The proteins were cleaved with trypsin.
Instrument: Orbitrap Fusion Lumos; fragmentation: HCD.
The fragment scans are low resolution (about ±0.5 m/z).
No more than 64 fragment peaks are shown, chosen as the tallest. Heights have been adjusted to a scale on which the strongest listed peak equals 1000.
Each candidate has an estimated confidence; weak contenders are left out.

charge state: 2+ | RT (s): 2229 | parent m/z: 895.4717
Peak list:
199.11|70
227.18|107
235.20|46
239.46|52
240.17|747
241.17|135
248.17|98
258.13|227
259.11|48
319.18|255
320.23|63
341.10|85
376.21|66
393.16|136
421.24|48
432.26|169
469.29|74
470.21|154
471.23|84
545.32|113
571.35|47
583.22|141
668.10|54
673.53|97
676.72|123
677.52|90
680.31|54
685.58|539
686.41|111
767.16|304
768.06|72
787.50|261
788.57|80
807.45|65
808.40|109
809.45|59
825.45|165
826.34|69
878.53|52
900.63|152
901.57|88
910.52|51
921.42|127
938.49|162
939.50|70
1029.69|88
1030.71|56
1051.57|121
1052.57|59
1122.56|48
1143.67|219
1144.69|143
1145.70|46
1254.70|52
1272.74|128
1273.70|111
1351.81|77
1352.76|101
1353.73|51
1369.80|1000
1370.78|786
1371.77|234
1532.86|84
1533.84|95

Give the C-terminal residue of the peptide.
Lysine, symbol K.

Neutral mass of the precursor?
1788.929 Da, i.e. (m/z − 1.00728) × 2.

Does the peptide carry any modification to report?
The answer is no.

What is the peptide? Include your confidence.
* ASVYPENELNQLIATK - very strong

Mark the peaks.
1369.80 -> y12; 1370.78 -> y12 isotope; 240.17 -> b3-H2O; 685.58 -> y12^2; 767.16 -> y13^2; 787.50 -> y7; 319.18 -> y3; 258.13 -> b3; 1143.67 -> y10; 432.26 -> y4; 900.63 -> y8; 1144.69 -> y10 isotope; 393.16 -> a4; 1272.74 -> y11; 545.32 -> y5; 1273.70 -> y11 isotope; 1352.76 -> y12-NH3; 248.17 -> y2; 673.53 -> y6; 1533.84 -> y13 isotope; 901.57 -> y8 isotope; 1029.69 -> y9; 1532.86 -> y13; 788.57 -> y7 isotope; 1351.81 -> y12-H2O; 807.45 -> y14-H2O^2; 1030.71 -> y9 isotope; 1254.70 -> y11-H2O; 1353.73 -> y12-NH3 isotope; 421.24 -> b4